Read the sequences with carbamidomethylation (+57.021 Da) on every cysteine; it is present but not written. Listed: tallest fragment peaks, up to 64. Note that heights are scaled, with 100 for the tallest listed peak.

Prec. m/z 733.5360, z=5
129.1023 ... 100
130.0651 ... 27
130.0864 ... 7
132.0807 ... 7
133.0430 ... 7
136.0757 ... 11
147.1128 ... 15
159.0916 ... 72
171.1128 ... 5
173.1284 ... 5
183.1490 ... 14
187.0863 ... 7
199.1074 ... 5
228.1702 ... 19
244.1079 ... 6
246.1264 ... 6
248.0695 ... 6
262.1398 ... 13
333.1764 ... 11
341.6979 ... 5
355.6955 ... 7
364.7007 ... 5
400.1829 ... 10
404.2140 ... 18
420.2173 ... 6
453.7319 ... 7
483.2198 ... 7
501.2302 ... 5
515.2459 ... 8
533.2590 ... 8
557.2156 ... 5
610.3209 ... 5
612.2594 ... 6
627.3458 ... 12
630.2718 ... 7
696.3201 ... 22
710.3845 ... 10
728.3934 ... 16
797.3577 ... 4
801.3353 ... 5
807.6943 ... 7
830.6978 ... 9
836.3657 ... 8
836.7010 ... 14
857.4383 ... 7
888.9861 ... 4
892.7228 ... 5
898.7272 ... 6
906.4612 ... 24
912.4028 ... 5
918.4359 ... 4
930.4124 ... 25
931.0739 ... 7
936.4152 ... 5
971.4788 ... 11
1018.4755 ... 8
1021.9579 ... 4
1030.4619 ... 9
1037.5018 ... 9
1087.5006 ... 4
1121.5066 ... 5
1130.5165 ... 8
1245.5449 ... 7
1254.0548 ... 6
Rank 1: KVPTSNTEGGWSCSLAEYIRHNDMPIYEAADK plus an aluminium ion in place of three protons (+23.958 Da), site not determined, very likely, 90%
Neutral mass: 3662.644 Da
Matched peaks:
  129.1023 y1-H2O
  130.0864 y1-NH3
  133.0430 immonium C(cam)
  136.0757 immonium Y
  147.1128 y1
  159.0916 immonium W
  171.1128 PT-CO internal
  199.1074 PT internal
  228.1702 b2
  244.1079 GW internal
  248.0695 SC internal
  262.1398 y2
  333.1764 y3
  355.6955 b7-H2O 2+
  364.7007 b7 2+
  400.1829 PTSN internal
  404.2140 y4
  420.2173 b8-H2O 2+
  453.7319 y8 2+
  501.2302 PTSNT internal
  515.2459 y5-H2O
  533.2590 y5
  610.3209 b6-NH3
  627.3458 b6
  630.2718 PTSNTE internal
  696.3201 y6
  710.3845 b7-H2O
  728.3934 b7
  836.3657 y21 3+
  836.7010 y21 3+ isotope
  857.4383 b8
  906.4612 y8
  930.4124 y15 2+
  936.4152 y24 3+
  971.4788 b10
  1021.9579 y17-NH3 2+
  1030.4619 y17 2+
  1037.5018 y9
  1121.5066 y19-H2O 2+
  1130.5165 y19 2+
  1245.5449 y21-NH3 2+
  1254.0548 y21 2+

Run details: Digestion was done with trypsin. Spectra were recorded on Orbitrap Exploris 480 using HCD fragmentation.